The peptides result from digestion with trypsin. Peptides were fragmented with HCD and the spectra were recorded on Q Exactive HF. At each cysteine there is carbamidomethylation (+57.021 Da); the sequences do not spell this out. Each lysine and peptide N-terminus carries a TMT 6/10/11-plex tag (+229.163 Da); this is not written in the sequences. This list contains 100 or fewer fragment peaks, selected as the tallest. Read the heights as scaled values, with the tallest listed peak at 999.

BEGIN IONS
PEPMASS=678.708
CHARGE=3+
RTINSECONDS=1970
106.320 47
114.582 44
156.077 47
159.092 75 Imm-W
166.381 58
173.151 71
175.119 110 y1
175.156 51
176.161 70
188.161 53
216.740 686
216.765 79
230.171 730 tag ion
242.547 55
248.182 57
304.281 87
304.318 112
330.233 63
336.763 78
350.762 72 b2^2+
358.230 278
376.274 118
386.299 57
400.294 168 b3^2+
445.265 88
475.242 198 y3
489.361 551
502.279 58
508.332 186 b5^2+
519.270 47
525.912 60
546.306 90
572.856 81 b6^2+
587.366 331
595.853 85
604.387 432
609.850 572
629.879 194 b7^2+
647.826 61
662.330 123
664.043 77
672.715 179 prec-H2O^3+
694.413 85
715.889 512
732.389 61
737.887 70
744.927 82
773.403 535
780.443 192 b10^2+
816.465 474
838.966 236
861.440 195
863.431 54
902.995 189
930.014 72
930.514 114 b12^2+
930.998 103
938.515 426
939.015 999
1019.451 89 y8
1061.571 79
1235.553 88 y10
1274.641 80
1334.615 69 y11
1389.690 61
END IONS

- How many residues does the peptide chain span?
  The peptide is 13 residues long.

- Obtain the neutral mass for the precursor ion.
  M = (m/z − 1.00728) × 3 = 2033.102 Da.

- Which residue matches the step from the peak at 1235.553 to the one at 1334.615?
  The spacing comes out at 99.062. That corresponds to valine (V), residue mass 99.068.

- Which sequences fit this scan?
  KLVTDENVSDNWR (confidence 0.99)

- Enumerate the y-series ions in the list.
  y1, y3, y8, y10 and y11.

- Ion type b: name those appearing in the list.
  b2, b3, b5, b6, b7, b10 and b12.